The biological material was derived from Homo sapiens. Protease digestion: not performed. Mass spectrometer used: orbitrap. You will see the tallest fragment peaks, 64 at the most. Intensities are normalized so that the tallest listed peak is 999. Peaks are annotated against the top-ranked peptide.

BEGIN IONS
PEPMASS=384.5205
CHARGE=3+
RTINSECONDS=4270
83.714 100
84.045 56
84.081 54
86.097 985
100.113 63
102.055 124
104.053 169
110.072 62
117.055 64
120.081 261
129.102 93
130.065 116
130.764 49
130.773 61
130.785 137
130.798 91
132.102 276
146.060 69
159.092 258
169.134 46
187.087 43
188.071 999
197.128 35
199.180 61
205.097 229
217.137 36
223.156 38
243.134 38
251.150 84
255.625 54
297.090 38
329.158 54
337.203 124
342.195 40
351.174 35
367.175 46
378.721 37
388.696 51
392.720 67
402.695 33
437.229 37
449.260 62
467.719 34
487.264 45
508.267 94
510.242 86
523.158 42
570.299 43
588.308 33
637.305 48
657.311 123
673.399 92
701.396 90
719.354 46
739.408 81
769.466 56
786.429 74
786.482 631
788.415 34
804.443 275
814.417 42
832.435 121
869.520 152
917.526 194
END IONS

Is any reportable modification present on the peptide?
No, nothing to report.

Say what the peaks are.
ion	m/z
y1 +L	132.102
b4	510.242
b4^2+	255.625
b5 +F	657.311
b5^2+	329.158
b6^2+ +F	402.695
immonium E-H2O	84.045
immonium L/I	86.097
immonium E	102.055
immonium H	110.072
immonium F	120.081

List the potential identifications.
TRHDFFESL
Match confidence: 98%

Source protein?
Intermembrane lipid transfer protein VPS13D (VPS13D, Q5THJ4), residues 1471 to 1479.

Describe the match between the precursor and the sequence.
Against the calculated m/z of 384.5209, the error is -0.9 ppm.

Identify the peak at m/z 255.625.
The ion observed at m/z 255.625 is b4^2+. It represents the first 4 residues (TRHD), charge 2+.